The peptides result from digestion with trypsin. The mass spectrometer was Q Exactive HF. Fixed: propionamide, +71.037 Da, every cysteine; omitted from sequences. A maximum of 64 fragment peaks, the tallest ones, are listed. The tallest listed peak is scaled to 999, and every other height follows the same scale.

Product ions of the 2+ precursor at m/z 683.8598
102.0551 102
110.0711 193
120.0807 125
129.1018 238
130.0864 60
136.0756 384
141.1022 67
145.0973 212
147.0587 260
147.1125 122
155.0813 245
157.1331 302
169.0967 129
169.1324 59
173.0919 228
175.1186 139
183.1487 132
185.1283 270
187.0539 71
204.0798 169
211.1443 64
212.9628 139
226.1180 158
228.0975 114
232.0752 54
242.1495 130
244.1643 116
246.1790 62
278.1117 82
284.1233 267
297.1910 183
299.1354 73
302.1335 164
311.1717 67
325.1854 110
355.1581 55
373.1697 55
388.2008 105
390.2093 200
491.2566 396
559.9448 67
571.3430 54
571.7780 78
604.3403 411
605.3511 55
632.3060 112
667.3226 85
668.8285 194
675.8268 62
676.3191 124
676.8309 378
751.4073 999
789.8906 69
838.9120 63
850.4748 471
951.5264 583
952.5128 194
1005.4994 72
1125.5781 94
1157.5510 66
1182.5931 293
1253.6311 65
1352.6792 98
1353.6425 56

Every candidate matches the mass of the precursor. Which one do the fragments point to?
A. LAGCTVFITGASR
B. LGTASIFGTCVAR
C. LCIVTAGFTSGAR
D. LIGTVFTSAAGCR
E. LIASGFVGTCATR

Option: A; peptide: LAGCTVFITGASR.

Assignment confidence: 0.99
Explained peaks: immonium F at 120.08 | a2 at 157.13 | y1 at 175.12 | b2 at 185.13 | internal-GC-CO at 204.08 | internal-GC at 232.08 | b3 at 242.15 | y4 at 390.21 | y5 at 491.26 | y6 at 604.34 | y7 at 751.41 | y8 at 850.47 | y9 at 951.53 | y10 at 1125.58 | y11 at 1182.59 | y12 at 1253.63